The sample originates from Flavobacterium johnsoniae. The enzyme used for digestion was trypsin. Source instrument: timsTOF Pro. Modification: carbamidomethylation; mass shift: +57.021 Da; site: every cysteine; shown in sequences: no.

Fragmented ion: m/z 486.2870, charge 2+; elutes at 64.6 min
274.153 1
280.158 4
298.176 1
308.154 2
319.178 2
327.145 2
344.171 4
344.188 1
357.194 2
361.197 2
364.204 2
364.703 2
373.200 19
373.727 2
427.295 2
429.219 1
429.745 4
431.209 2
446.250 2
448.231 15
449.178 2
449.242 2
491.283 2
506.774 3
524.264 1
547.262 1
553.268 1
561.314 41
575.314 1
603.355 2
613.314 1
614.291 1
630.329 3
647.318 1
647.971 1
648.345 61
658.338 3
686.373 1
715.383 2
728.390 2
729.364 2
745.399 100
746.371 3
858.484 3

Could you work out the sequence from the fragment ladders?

A neutral mass of 970.559 Da follows from the precursor at m/z 486.2870 with charge 2+.

Stepping through the y ions from the C-terminus, beginning from water plus a proton (19.018):
y2 361.197: +342.179 = perhaps R + W (order unknown)
y3 448.231: +87.034 = S
y4 561.314: +113.083 = L/I
y5 648.345: +87.031 = S
y6 745.399: +97.054 = P
y7 858.484: +113.085 = L/I
From the last y ion to the intact peptide (MH+): 113.08 = L/I

What the steps support is LLPSLS{342.179}; they leave the rest open. Mass does not tell L from I, so L stands for either.

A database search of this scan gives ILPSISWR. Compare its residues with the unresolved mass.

342.179 = WR (calculated 342.180)
Its calculated mass is 970.560 Da, and the precursor gives 970.559.

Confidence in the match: 99%
Explained peaks: 361.20: y2 +WR | 448.23: y3 +S | 561.31: y4 +I | 648.35: y5 +S | 745.40: y6 +P | 373.20: y6(2+) | 858.48: y7 +L | 429.75: y7(2+) | 344.17: y2-17 | 630.33: y5-18 | 298.18: internal-LPS